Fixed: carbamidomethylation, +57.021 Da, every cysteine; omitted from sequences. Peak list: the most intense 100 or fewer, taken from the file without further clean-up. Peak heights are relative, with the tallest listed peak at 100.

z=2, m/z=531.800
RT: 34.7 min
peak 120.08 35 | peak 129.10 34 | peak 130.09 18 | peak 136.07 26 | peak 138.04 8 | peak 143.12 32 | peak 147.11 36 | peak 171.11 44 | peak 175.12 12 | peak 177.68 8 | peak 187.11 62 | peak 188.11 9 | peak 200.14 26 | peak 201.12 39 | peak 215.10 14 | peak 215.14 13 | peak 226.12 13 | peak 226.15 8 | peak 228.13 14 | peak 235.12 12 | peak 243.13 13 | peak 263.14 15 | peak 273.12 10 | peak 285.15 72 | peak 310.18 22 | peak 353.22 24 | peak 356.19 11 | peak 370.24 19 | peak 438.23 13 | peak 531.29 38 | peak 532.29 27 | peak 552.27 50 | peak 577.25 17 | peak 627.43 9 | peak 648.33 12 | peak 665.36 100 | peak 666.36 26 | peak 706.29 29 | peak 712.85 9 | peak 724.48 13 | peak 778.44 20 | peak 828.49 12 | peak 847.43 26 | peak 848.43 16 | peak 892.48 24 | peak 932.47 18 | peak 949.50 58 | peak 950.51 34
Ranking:
1. LGNILNQYK (0.99)
Modified residues: none | Molecular formula: C48H79N13O14 | Theoretical neutral mass: 1061.5869 Da | Matched intensity: 57% | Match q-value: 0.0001 | Protein: Ubiquitin carboxyl-terminal hydrolase ubh-4 (ubh-4, Q09444) | Protein positions: 102-110 | Observed mass: 1061.585 Da | Order taken from the database: none
Ions assigned: y1 (147.11); y2 (310.18); y3 (438.23); y4 (552.27); y5 (665.36); y6 (778.44); y7 (892.48); y8 (949.50); b2 (171.11); b3 (285.15); y1-H2O (129.10); y1-NH3 (130.09); y5-NH3 (648.33); y8-NH3 (932.47); a2 (143.12); NI-CO internal (200.14); NI internal (228.13); LNQ internal (356.19); immonium Y (136.07); y5 13C (666.36); y8 13C (950.51)

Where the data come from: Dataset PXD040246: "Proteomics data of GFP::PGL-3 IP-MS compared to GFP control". The sample was sourced from Caenorhabditis elegans. Sample conditions: material: embryos; treatment: heat stress (26 °C); extract: GFP-Trap immunoprecipitation. Digestion protease: trypsin. Fragmentation was carried out by HCD, with Orbitrap Exploris 480 as the instrument.